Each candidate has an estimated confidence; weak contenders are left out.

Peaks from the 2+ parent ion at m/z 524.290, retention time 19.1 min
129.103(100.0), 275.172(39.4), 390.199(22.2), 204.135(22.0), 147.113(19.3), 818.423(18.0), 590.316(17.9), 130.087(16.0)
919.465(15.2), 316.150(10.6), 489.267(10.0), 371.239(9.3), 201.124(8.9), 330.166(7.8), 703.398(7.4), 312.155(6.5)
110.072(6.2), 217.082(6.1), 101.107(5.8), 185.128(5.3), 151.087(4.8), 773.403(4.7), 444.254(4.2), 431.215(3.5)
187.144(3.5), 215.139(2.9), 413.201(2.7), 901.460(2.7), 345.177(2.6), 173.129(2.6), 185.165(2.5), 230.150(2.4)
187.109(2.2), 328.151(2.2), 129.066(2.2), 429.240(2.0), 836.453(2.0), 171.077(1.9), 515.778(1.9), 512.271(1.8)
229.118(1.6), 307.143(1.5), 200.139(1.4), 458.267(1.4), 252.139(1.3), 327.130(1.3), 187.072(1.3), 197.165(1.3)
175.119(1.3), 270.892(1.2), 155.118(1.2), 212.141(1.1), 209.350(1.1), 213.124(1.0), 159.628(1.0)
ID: KTDITVDAGK, probability 99%
Modified residues: none; Theoretical neutral mass: 1046.5608 Da; Bonds covered: 9 of 9; Order taken from the database: none
Peak identities: a1 at 101.11; internal AG at 129.07; y1-H2O at 129.10; y1-NH3 at 130.09; y1 at 147.11; internal TV-CO at 173.13; internal DA at 187.07; y2-NH3 at 187.11; internal IT-CO at 187.14; internal TV at 201.12; y2 at 204.14; b2-H2O at 212.14; b2-NH3 at 213.12; internal IT at 215.14; internal TD at 217.08; internal DI at 229.12; b2 at 230.15; y3 at 275.17; internal TDI-H2O at 312.16; internal TVD at 316.15; b3-NH3 at 328.15; internal TDI at 330.17; b3 at 345.18; y4 at 390.20; internal TDIT at 431.22; b4 at 458.27; y5 at 489.27; prec-NH3(2+) at 515.78; y6 at 590.32; y7 at 703.40; b7 at 773.40; y8 at 818.42; b9 at 901.46; y9 at 919.47

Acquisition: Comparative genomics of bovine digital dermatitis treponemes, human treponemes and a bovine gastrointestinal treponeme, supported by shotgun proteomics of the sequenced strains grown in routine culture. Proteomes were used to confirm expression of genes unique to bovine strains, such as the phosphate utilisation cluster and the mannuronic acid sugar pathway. Sample conditions: material: cell pellet. Proteolysis: trypsin. Source instrument: Q Exactive.